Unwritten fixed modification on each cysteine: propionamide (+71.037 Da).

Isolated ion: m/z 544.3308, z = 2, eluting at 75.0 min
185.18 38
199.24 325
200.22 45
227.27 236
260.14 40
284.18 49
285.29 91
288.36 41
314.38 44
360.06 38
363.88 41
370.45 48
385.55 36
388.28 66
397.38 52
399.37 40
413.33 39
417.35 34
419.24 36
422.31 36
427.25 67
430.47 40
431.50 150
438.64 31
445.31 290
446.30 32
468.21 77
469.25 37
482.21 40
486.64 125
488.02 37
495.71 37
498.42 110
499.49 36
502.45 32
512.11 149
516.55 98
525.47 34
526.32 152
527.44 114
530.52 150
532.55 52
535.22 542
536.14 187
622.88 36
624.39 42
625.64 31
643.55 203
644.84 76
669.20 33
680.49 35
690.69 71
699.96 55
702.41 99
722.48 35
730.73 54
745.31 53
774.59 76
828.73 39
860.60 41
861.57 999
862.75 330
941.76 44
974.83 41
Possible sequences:
1. IISMVVGQLK (99%)
Mods: none; Calculated monoisotopic mass: 1086.6471 Da; Error: -0.1 ppm; Share of listed intensity explained: 55%; Cleavages seen: 4 of 9; From protein: Nuclear transport factor 2 (NUTF2, P61970); Observed mass: 1086.647 Da; Cleavage: one end was not made by the enzyme; Stretches of unproven order: M4-G7, Q8-L9
Fragment ions: 199.24 a2; 227.27 b2; 314.38 b3; 388.28 y3; 417.35 a4; 431.50 y8++; 445.31 y4 or b4; 526.32 b5-H2O; 535.22 prec-H2O++; 643.55 y6 or b6; 774.59 y7; 861.57 y8; 862.75 y8 13C; 941.76 b9

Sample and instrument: Derived from Homo sapiens. Enzymatic digestion was performed using trypsin. The fragmentation method was CID, and the measurements were made on LTQ Orbitrap Velos. Fragment m/z values are accurate only to about 0.5.